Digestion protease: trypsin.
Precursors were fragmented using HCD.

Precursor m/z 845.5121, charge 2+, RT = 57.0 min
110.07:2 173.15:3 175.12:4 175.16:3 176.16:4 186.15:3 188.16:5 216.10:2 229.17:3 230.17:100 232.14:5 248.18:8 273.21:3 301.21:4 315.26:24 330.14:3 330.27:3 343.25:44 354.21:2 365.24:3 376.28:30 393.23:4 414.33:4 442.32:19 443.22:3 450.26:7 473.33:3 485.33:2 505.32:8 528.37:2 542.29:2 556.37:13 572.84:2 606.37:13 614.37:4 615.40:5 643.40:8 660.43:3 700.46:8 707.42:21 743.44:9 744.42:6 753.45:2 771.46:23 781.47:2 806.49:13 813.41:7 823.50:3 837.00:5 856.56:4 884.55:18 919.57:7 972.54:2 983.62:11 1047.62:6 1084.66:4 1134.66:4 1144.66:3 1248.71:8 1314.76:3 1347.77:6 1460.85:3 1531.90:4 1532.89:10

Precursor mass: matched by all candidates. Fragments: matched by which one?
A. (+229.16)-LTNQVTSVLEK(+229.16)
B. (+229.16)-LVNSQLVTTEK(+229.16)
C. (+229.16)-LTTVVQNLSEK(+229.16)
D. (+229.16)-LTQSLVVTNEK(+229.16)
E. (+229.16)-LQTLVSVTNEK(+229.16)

B = (+229.16)-LVNSQLVTTEK(+229.16). Match counts for b and y ions: 5 for A, 19 for B, 5 for C, 5 for D and 5 for E.

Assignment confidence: 99%
Interpreted peaks:
230.17: whole tag
315.26: a1
330.14: internal-NSQ
343.25: b1
376.28: y1
414.33: a2
442.32: b2
505.32: y2
528.37: a3
556.37: b3
606.37: y3
643.40: b4
707.42: y4
753.45: b5-H2O
771.46: b5
806.49: y5
837.00: prec-NH3 2+
884.55: b6
919.57: y6
983.62: b7
1047.62: y7
1084.66: b8
1134.66: y8
1248.71: y9
1314.76: b10
1347.77: y10